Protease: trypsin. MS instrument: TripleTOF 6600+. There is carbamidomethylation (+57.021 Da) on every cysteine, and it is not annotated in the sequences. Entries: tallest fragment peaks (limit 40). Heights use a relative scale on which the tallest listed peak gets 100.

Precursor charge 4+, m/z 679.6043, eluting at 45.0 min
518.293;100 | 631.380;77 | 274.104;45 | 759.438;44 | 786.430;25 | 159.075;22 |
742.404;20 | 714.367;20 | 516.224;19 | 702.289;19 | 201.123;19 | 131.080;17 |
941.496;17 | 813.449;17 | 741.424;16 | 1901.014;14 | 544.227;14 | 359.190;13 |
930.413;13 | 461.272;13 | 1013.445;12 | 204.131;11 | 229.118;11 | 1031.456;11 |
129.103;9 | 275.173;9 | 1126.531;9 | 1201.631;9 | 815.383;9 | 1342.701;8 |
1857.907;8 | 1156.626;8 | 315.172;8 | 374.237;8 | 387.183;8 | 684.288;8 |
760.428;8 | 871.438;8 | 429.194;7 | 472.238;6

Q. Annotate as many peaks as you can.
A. y2 +GK 204.131, y3 +A 275.173, y4 +V 374.237, y5 +S 461.272, y6 +G 518.293, y7 +L 631.380, y8 +Q 759.438, y12 1201.631, y15^2 +IEK 786.430, y18 +DTI 1901.014, b2 +SA 159.075, b3 +D 274.104, b4 +I 387.183, b5 +E 516.224, b7 +AD 702.289, b8 +I 815.383, b9 +D 930.413, b10 +T 1031.456, b17 1857.907, y1-H2O 129.103, y8-H2O 741.424, y8-NH3 742.404, b7-H2O 684.288, b10-H2O 1013.445, b11-H2O 1126.531, a2 131.080, a4 359.190, DI-CO internal 201.123, DI internal 229.118, KLDD internal 472.238

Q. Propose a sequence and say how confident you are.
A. SADIEADIDTIIEKLDDVQLGSVAGK, 0.99

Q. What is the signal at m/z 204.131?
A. That's y2 at m/z 204.131, in other words the last 2 residues (GK), charge 1+.

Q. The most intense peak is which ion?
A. Peak m/z 518.293 -> y6: the last 6 residues (GSVAGK), charge 1+.